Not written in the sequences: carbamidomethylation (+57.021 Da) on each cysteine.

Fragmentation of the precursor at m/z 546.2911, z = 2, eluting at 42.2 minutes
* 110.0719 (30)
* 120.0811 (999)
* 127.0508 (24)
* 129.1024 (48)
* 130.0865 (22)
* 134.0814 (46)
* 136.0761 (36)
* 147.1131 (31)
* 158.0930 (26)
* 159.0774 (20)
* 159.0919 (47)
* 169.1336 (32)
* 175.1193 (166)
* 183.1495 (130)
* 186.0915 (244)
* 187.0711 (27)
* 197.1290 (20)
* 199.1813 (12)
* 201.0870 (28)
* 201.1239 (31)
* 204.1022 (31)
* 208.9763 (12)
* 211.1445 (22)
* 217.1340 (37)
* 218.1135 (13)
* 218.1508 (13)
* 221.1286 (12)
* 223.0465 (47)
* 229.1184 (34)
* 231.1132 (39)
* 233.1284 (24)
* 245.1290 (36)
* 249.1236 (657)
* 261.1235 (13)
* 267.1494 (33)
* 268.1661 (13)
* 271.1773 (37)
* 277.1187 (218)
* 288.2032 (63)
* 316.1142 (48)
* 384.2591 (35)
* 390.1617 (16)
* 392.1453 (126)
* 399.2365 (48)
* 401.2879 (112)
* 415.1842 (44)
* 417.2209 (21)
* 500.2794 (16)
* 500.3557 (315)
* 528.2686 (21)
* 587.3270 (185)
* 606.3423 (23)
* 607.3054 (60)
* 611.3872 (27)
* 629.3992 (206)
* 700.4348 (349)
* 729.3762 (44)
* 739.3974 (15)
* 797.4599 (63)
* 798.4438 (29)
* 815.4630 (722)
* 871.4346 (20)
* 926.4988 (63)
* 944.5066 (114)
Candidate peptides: {"FEDAEVLLR": "99%"}
Chemical formula: C49H78N12O16; Intensity explained: 75%; Protein's organism: Homo sapiens; Precursor neutral mass: 1090.568 Da; Residues the ladder does not order: none
Ions assigned: 120.0811 = immonium F | 158.0930 = y1-NH3 | 159.0774 = internal-DA-CO | 175.1193 = y1 | 187.0711 = internal-DA | 201.0870 = internal-AE | 201.1239 = internal-EV-CO | 229.1184 = internal-EV | 249.1236 = a2 | 271.1773 = y2-NH3 | 277.1187 = b2 | 288.2032 = y2 | 316.1142 = internal-EDA | 384.2591 = y3-NH3 | 392.1453 = b3 | 401.2879 = y3 | 415.1842 = internal-DAEV | 500.3557 = y4 | 611.3872 = y5-H2O | 629.3992 = y5 | 700.4348 = y6 | 797.4599 = y7-H2O | 798.4438 = y7-NH3 | 815.4630 = y7 | 926.4988 = y8-H2O | 944.5066 = y8

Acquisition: Species sampled: Homo sapiens. Peptides were fragmented with HCD.